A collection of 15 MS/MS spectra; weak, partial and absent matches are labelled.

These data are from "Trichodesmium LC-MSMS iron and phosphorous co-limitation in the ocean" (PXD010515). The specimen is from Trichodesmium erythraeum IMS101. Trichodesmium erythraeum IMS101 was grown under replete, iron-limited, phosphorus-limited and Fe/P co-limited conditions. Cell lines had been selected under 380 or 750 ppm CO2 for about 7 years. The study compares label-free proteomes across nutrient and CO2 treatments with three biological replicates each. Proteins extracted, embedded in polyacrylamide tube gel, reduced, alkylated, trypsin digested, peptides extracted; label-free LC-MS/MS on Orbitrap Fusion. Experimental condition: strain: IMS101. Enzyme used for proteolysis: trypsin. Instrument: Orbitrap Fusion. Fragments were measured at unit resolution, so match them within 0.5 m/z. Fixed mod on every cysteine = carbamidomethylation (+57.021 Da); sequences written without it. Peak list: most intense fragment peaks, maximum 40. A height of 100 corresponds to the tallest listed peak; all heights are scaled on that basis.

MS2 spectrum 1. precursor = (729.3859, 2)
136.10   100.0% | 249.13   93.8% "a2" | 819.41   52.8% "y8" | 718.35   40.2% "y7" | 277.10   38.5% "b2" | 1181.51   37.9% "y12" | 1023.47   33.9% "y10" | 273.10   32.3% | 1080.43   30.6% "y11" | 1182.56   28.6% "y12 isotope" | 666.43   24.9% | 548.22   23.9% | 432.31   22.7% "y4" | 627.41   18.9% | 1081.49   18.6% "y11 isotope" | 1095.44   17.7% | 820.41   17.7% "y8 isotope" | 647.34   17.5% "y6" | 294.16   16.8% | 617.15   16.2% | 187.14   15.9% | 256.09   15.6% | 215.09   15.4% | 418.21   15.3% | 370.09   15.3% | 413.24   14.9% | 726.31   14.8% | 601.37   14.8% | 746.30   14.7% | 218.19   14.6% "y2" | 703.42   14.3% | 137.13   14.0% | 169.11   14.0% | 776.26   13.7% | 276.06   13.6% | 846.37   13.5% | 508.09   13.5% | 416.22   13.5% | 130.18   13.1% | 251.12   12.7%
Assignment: YLTGGFTANTTLAK
Confidence in the match: firm, 99%
Also possible: n/a
Formula: C66H104N16O21; Cleavages seen: 8 of 13

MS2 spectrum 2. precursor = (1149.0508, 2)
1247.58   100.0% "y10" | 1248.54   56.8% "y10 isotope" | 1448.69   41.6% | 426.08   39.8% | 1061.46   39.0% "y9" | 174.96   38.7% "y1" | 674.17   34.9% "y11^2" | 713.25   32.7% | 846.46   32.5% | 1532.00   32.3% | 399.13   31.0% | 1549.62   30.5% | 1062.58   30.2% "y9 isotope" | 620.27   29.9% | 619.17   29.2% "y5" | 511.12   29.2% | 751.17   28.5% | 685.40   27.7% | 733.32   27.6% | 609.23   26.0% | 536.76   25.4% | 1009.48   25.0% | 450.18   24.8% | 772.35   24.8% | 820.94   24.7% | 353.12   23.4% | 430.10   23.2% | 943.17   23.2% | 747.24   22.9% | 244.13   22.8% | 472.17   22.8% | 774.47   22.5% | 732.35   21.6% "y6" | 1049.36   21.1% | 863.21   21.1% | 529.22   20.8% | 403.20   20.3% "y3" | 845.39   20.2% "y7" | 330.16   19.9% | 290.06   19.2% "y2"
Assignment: ESSTGTWTTVWTDLLTDLDR
Confidence in the match: firm, 99%
Also possible: n/a
Formula: C100H153N25O37; Cleavages seen: 9 of 19; From protein: Ribulose bisphosphate carboxylase large chain (cbbL, Q10WH6)

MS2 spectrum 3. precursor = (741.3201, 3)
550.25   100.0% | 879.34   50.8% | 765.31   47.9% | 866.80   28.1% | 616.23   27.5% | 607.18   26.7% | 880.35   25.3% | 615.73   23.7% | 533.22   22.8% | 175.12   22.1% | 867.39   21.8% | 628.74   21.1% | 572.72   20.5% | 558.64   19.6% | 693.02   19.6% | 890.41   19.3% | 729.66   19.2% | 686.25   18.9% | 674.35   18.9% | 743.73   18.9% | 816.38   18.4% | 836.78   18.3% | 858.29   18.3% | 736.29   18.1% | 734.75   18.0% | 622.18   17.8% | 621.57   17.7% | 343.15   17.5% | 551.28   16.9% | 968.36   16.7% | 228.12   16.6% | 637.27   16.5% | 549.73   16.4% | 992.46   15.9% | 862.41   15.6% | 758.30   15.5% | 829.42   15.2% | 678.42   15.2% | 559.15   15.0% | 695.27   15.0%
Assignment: none found

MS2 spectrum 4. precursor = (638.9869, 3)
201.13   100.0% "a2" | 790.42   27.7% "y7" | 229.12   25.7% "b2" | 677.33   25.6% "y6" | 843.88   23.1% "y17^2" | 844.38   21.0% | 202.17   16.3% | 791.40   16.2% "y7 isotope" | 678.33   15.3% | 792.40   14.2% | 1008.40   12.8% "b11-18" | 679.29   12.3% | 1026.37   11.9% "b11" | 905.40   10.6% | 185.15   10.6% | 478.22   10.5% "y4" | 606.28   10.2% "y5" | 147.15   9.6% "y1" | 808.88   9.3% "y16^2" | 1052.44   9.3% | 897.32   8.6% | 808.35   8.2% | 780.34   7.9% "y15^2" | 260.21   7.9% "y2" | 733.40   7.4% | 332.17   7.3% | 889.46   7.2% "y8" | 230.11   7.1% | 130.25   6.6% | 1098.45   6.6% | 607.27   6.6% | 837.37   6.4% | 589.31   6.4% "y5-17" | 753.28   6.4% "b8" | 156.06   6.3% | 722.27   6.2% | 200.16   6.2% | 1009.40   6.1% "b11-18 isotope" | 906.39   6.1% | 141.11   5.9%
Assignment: DIAGDGTTTATVLAQSMIK + a sodium ion in place of a proton (+21.982 Da) (site open)
Confidence in the match: good, 90%
Also possible: n/a
From protein: Chaperonin GroEL 1 (groEL1, Q119S1)

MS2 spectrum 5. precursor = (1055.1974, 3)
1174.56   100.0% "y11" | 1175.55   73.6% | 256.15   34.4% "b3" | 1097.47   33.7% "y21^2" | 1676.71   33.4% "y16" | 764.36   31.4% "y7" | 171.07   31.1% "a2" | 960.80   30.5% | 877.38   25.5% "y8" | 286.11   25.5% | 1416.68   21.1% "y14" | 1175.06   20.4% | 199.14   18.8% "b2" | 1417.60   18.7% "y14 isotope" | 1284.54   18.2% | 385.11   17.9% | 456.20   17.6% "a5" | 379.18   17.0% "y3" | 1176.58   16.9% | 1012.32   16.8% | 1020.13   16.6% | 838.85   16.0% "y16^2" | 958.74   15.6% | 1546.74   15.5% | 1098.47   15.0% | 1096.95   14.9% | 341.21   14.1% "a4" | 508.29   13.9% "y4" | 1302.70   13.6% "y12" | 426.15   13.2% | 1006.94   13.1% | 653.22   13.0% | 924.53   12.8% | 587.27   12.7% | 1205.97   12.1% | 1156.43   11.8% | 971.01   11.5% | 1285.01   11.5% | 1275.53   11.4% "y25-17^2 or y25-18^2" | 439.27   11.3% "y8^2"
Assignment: VVGIDLGTTN[Deamidated]SCVAVMEGGKPTVIANAEGFR
Confidence in the match: fair, 70%
Also possible: n/a

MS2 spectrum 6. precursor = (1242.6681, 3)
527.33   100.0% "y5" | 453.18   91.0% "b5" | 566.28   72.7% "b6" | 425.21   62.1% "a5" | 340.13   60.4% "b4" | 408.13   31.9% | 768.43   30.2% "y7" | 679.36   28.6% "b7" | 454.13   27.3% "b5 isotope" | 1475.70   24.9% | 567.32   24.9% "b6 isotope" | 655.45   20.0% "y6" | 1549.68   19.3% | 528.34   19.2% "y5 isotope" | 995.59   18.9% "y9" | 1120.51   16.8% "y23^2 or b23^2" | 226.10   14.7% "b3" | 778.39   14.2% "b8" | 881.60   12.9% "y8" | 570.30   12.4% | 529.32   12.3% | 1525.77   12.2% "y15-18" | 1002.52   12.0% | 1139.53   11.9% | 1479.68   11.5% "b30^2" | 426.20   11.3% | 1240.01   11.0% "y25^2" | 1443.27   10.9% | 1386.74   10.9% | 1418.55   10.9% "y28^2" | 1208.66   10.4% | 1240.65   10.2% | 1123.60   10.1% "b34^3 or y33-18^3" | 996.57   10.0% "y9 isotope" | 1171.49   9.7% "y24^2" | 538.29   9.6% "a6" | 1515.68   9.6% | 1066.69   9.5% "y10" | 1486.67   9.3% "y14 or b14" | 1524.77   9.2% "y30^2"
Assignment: AN[Ammonia-loss]GNIILVIDEIHTVVGAGAIEGSM[Oxidation]DAANILKPALAR
Confidence in the match: speculative, 25%
Also possible: ANGN[Ammonia-loss]IILVIDEIHTVVGAGAIEGSM[Oxidation]DAANILKPALAR - speculative, 10%

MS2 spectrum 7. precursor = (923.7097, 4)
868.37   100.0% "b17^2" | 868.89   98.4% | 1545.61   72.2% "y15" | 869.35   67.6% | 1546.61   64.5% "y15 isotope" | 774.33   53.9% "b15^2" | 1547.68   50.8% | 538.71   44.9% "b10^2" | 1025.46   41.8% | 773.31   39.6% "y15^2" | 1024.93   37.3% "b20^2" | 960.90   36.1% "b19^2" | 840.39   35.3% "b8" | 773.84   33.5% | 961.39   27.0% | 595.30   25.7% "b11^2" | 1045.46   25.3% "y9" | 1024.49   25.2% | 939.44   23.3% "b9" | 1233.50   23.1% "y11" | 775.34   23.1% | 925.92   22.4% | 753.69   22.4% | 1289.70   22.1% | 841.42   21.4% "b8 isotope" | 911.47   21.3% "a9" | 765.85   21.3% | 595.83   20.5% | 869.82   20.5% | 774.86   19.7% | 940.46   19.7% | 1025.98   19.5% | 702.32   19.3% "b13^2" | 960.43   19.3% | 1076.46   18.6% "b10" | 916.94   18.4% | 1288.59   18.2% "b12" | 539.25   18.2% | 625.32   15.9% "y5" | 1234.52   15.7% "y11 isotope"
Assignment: GRPTVEAEVHLVN[Deamidated]GSMGLAQVPSGASTGSFEAHELR
Confidence in the match: fair, 75%
Also possible: n/a

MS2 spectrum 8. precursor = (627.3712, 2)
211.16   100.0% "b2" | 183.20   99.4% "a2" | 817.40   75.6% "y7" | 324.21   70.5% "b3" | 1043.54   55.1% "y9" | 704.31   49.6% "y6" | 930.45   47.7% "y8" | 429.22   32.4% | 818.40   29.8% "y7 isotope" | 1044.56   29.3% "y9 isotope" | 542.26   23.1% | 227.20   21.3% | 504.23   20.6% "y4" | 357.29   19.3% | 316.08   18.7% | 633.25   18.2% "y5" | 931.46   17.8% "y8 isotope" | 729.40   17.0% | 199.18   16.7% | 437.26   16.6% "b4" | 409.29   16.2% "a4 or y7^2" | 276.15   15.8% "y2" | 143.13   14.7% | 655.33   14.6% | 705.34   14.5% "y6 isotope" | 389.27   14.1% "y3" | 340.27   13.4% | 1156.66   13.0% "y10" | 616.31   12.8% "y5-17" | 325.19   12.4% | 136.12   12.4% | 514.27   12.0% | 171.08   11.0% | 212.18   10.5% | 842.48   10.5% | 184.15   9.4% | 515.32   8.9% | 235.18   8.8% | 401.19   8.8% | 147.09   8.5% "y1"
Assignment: PLLILAEDIEK
Confidence in the match: firm, 99%
Also possible: n/a
Formula: C58H100N12O18; Cleavages seen: 10 of 10; From protein: Chaperonin GroEL 2 (groEL2, Q10WQ4)

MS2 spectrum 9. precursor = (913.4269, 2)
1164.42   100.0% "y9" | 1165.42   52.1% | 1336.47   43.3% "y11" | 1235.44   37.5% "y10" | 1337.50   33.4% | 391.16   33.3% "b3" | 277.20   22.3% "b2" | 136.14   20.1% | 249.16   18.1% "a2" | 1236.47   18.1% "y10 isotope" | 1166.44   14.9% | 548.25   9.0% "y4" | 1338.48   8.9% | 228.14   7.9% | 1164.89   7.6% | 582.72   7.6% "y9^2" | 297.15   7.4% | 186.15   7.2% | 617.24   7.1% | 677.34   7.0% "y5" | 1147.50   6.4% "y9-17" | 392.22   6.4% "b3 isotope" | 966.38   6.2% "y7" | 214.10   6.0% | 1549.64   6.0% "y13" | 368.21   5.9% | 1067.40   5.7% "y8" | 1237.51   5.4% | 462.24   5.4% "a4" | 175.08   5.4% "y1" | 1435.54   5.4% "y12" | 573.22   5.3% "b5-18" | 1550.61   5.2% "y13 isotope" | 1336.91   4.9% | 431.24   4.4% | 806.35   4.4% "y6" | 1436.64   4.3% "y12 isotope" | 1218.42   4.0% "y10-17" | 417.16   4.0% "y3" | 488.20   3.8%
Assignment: YLNVTAPTCEEMLER
Confidence in the match: firm, 99%
Also possible: n/a
Formula: C77H124N20O27S2; Cleavages seen: 12 of 14

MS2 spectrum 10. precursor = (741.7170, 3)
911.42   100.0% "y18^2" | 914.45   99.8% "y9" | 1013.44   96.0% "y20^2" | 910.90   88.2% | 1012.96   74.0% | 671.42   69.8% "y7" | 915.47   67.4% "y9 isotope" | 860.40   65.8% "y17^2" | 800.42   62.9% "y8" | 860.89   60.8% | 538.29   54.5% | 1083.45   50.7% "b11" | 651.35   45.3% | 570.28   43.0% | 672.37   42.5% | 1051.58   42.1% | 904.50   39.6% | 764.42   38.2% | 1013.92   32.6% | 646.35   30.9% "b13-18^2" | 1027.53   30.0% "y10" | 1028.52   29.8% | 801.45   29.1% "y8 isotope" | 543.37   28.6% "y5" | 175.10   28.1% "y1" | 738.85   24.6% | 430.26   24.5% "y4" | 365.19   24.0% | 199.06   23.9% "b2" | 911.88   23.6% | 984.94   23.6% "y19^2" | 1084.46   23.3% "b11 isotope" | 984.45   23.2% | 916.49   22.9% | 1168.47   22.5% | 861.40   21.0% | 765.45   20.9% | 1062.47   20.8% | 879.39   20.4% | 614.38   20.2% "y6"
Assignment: TPGFTGADLSNLLNEGAILAAR with a sodium ion in place of a proton (+21.982 Da); the site is not settled
Confidence in the match: good, 90%
Also possible: n/a
From protein: ATP-dependent zinc metalloprotease FtsH (ftsH, Q10Y67)

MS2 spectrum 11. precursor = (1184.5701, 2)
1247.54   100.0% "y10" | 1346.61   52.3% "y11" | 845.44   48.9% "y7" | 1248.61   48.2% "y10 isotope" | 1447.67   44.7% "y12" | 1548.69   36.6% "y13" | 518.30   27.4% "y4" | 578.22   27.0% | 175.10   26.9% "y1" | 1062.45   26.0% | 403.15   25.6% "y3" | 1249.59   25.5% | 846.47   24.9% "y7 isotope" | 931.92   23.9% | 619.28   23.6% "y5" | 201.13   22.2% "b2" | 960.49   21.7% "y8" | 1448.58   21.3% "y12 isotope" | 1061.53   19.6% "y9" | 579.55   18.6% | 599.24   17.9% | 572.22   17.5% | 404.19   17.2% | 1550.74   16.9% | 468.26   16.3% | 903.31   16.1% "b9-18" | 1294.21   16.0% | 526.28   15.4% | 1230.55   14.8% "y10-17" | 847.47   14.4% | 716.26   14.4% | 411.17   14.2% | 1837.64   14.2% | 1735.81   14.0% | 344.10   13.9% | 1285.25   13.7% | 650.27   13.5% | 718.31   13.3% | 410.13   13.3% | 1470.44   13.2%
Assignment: AESSTGTWTTVWTDLLTDLDR
Confidence in the match: firm, 99%
Also possible: n/a
Formula: C103H158N26O38; Cleavages seen: 12 of 20; From protein: Ribulose bisphosphate carboxylase large chain (cbbL, Q10WH6)

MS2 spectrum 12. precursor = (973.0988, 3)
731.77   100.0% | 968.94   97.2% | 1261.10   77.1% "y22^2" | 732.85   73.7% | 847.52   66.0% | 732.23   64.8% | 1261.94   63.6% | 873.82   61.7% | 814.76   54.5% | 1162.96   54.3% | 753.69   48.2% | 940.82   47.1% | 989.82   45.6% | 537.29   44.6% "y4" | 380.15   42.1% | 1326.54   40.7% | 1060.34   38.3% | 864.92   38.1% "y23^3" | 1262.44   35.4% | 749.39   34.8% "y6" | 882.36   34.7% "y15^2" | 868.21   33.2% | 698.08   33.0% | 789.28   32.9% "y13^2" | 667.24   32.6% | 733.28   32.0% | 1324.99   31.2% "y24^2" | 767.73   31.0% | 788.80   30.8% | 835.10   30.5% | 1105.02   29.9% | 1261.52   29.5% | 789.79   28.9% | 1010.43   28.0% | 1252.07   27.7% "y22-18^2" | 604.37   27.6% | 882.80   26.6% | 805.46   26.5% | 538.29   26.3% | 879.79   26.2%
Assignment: GPNGAPTDVDDDGEN[Deamidated]ERPFALPDYQAR
Confidence in the match: good, 85%
Also possible: n/a
Formula: C123H181N35O48; Cleavages seen: 7 of 26; From protein: Hemolysin-type calcium-binding region (Tery_3467, Q10YW6)

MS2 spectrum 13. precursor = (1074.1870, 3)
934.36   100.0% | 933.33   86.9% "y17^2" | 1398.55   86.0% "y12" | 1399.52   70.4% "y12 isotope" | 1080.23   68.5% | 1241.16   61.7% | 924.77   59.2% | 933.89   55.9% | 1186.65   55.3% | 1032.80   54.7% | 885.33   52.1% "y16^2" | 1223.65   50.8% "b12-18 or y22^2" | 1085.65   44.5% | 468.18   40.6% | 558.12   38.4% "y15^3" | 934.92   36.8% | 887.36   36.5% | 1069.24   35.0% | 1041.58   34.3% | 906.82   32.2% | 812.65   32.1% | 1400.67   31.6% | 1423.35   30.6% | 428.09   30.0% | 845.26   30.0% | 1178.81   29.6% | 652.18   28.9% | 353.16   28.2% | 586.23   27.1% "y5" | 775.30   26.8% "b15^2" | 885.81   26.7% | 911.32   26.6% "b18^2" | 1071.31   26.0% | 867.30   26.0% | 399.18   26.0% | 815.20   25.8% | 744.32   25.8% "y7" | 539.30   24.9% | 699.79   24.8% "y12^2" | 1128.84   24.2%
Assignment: GVAGETEEIEILIPPGTDPHEYQGTPENAR at M+1
Confidence in the match: good, 90%
Also possible: n/a
Formula: C139H215N37O51; Cleavages seen: 6 of 29; From protein: Periplasmic solute binding protein (Tery_4951, Q10V59)

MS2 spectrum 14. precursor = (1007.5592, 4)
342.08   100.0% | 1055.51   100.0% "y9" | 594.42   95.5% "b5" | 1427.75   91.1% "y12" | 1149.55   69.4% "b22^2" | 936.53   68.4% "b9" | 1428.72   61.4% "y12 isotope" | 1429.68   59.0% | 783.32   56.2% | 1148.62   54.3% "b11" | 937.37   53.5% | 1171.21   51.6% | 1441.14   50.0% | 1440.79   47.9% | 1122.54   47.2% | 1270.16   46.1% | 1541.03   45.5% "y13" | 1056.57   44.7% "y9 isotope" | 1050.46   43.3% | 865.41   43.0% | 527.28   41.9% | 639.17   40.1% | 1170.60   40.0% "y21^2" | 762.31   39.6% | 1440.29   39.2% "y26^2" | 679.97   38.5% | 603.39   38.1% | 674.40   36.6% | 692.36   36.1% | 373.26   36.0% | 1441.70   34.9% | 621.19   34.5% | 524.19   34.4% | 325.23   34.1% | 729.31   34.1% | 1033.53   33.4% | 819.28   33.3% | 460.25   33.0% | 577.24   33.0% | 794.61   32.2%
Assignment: EHTILPSASLVPEDPTVLLTIAGMLPFKPIFLGQQPR at M+1
Confidence in the match: tentative, 50%
Also possible: n/a

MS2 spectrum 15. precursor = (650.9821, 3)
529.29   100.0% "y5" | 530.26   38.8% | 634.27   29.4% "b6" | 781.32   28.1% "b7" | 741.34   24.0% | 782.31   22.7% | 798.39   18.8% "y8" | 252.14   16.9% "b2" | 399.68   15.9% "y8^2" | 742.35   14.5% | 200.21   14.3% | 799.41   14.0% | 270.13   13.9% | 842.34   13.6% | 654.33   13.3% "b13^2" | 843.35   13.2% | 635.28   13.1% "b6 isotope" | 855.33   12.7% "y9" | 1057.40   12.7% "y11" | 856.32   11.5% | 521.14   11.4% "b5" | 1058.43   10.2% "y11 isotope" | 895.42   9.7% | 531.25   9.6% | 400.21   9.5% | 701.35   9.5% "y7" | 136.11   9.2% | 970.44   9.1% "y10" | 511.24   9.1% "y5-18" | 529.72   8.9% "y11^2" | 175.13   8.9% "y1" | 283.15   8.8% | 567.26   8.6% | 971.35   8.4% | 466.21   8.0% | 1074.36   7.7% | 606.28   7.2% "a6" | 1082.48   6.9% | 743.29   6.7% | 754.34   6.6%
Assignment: HNPDGIFLSN[Deamidated]GPGDPSAVR
Confidence in the match: good, 95%
Also possible: n/a
Formula: C84H127N25O29; Cleavages seen: 12 of 18; From protein: Carbamoyl phosphate synthase small chain (carA, Q112P0)